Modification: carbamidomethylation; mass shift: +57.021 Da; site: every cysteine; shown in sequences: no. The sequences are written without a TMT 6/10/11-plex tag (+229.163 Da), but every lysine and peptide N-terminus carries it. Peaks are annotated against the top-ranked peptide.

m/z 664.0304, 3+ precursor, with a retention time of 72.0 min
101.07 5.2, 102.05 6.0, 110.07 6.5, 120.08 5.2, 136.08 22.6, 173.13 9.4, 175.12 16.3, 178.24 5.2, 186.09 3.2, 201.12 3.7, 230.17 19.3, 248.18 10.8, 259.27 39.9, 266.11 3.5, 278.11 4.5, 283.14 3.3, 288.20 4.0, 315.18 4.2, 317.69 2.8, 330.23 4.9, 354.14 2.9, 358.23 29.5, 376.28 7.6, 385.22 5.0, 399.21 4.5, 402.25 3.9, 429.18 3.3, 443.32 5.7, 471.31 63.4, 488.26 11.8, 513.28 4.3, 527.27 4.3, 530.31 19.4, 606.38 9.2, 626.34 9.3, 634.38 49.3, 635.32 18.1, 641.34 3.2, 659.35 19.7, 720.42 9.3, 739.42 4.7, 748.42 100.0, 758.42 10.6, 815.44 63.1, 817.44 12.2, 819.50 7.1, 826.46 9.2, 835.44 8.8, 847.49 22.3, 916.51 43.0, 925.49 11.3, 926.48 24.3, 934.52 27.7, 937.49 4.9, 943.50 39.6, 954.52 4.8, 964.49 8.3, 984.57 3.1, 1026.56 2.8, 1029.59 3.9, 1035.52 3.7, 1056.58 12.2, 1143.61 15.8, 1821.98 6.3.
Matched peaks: 175.12 = y1 +R, 288.20 = y2 +L, 402.25 = y3 +N, 530.31 = y4 +Q, 659.35 = y5 +E, 758.42 = y6 +V, 815.44 = y7 +G, 943.50 = y8 +Q, 1056.58 = y9 +I, 1143.61 = y10 +S, 358.23 = b1 +Q, 471.31 = b2 +L, 634.38 = b3 +Y, 748.42 = b4 +N, 847.49 = b5 +V, 934.52 = b6 +S, 385.22 = y3-NH3, 513.28 = y4-NH3, 641.34 = y5-H2O, 925.49 = y8-H2O, 926.48 = y8-NH3, 916.51 = b6-H2O, 1029.59 = b7-H2O, 330.23 = a1, 443.32 = a2, 606.38 = a3, 720.42 = a4, 819.50 = a5, 173.13 = int. SI-CO, 186.09 = int. QG, 201.12 = int. SI, 278.11 = int. YN, 101.07 = immonium Q, 102.05 = immonium E, 136.08 = immonium Y, 230.17 = intact tag
Putative peptide: QLYNVSIQGVEQNLR
Chance of being right: 90%
Other possibilities: nothing close
PTMs: only the fixed ones
Calculated mass: 1989.0846 Da
Explained intensity: 77%
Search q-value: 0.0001
Stretches of unproven order: none
Likely also present: EEFLSEAQSLVQHSR, charge 3, m/z 663.68; its peaks: 399.21 = y3, 488.26 = b2, 527.27 = y4, 626.34 = y5, 635.32 = b3, 739.42 = y6, 826.46 = y7, 835.44 = b5, 954.52 = y8, 964.49 = b6, 1035.52 = b7

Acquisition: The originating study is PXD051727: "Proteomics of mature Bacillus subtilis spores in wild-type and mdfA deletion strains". Species of origin: Bacillus subtilis PY79. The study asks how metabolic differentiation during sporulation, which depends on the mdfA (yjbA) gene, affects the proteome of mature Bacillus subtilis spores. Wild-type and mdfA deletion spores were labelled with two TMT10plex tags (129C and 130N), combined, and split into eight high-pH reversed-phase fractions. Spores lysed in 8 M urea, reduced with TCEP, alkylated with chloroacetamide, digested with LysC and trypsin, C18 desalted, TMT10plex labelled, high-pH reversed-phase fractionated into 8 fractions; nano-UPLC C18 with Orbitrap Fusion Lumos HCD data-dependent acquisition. Conditions of this sample: strain: PY79; material: mature spores; extract: high pH reversed-phase peptide fraction; fraction: 4. Peptides were produced with trypsin as the protease.